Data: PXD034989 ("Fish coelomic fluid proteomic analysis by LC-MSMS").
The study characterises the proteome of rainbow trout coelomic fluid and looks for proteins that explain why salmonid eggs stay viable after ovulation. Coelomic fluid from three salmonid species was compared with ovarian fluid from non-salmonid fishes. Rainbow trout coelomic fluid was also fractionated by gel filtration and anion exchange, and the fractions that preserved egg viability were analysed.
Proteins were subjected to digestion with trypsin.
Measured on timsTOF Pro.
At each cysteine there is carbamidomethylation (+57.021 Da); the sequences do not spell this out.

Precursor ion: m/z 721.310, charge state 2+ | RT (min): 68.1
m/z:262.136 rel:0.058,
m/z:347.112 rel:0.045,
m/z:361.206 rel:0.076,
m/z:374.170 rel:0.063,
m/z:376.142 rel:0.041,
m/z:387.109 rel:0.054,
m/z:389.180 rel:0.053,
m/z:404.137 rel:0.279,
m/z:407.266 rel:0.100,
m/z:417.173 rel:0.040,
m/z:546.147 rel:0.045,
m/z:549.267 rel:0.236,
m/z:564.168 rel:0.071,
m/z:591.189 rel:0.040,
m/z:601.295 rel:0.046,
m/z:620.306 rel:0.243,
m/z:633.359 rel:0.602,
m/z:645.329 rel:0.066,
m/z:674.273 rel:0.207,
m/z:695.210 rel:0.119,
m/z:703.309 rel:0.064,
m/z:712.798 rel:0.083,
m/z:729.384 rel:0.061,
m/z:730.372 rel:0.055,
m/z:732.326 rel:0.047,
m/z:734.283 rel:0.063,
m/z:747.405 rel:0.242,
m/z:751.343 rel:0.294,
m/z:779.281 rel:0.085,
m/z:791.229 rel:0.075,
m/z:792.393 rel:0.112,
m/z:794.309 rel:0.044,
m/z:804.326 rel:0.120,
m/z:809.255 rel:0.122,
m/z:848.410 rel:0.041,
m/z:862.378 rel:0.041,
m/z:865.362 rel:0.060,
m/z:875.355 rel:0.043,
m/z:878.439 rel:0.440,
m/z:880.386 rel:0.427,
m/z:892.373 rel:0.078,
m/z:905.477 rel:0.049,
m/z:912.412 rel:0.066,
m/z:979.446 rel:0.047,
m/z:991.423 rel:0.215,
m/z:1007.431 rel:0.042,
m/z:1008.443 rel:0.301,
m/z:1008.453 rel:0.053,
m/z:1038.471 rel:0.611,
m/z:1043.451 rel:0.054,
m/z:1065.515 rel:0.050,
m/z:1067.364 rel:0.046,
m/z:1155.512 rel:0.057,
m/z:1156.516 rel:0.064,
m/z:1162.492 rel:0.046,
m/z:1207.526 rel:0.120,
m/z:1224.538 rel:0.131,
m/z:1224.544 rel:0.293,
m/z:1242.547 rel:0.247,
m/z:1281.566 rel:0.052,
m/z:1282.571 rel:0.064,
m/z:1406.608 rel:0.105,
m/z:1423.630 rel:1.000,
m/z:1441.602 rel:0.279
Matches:
  CGWCMNPEFLK (prob. 99%)
Modifications: only the fixed ones
Chemical formula: C63H92N16O17S3
Monoisotopic mass: 1440.5988 Da
Bonds covered: 7 of 10
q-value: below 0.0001
From protein: Integrin beta (ITB1, C0HBK5)
Position in protein: 57-67
Neutral mass: 1440.605 Da
Fragment assignments:
m/z:262.136 rel:0.058 ion:none,
m/z:347.112 rel:0.045 ion:none,
m/z:361.206 rel:0.076 ion:none,
m/z:374.170 rel:0.063 ion:PEF internal,
m/z:376.142 rel:0.041 ion:a3,
m/z:387.109 rel:0.054 ion:none,
m/z:389.180 rel:0.053 ion:none,
m/z:404.137 rel:0.279 ion:b3,
m/z:407.266 rel:0.100 ion:y3,
m/z:417.173 rel:0.040 ion:none,
m/z:546.147 rel:0.045 ion:none,
m/z:549.267 rel:0.236 ion:none,
m/z:564.168 rel:0.071 ion:b4,
m/z:591.189 rel:0.040 ion:none,
m/z:601.295 rel:0.046 ion:none,
m/z:620.306 rel:0.243 ion:none,
m/z:633.359 rel:0.602 ion:y5,
m/z:645.329 rel:0.066 ion:none,
m/z:674.273 rel:0.207 ion:none,
m/z:695.210 rel:0.119 ion:b5,
m/z:703.309 rel:0.064 ion:none,
m/z:712.798 rel:0.083 ion:precursor-NH3^2,
m/z:729.384 rel:0.061 ion:y6-H2O,
m/z:730.372 rel:0.055 ion:y6-NH3,
m/z:732.326 rel:0.047 ion:none,
m/z:734.283 rel:0.063 ion:none,
m/z:747.405 rel:0.242 ion:y6,
m/z:751.343 rel:0.294 ion:none,
m/z:779.281 rel:0.085 ion:none,
m/z:791.229 rel:0.075 ion:b6-H2O,
m/z:792.393 rel:0.112 ion:none,
m/z:794.309 rel:0.044 ion:none,
m/z:804.326 rel:0.120 ion:none,
m/z:809.255 rel:0.122 ion:b6,
m/z:848.410 rel:0.041 ion:none,
m/z:862.378 rel:0.041 ion:none,
m/z:865.362 rel:0.060 ion:none,
m/z:875.355 rel:0.043 ion:none,
m/z:878.439 rel:0.440 ion:y7,
m/z:880.386 rel:0.427 ion:none,
m/z:892.373 rel:0.078 ion:none,
m/z:905.477 rel:0.049 ion:none,
m/z:912.412 rel:0.066 ion:none,
m/z:979.446 rel:0.047 ion:none,
m/z:991.423 rel:0.215 ion:none,
m/z:1007.431 rel:0.042 ion:none,
m/z:1008.443 rel:0.301 ion:none,
m/z:1008.453 rel:0.053 ion:none,
m/z:1038.471 rel:0.611 ion:y8,
m/z:1043.451 rel:0.054 ion:none,
m/z:1065.515 rel:0.050 ion:none,
m/z:1067.364 rel:0.046 ion:none,
m/z:1155.512 rel:0.057 ion:none,
m/z:1156.516 rel:0.064 ion:none,
m/z:1162.492 rel:0.046 ion:none,
m/z:1207.526 rel:0.120 ion:y9-NH3,
m/z:1224.538 rel:0.131 ion:none,
m/z:1224.544 rel:0.293 ion:y9,
m/z:1242.547 rel:0.247 ion:none,
m/z:1281.566 rel:0.052 ion:y10,
m/z:1282.571 rel:0.064 ion:y10 iso1,
m/z:1406.608 rel:0.105 ion:none,
m/z:1423.630 rel:1.000 ion:none,
m/z:1441.602 rel:0.279 ion:precursor
Likely interfering peptide: TEFCIFNAEVGR (2+), giving 645.329 = y6, 792.393 = y7, 905.477 = y8, 1065.515 = y9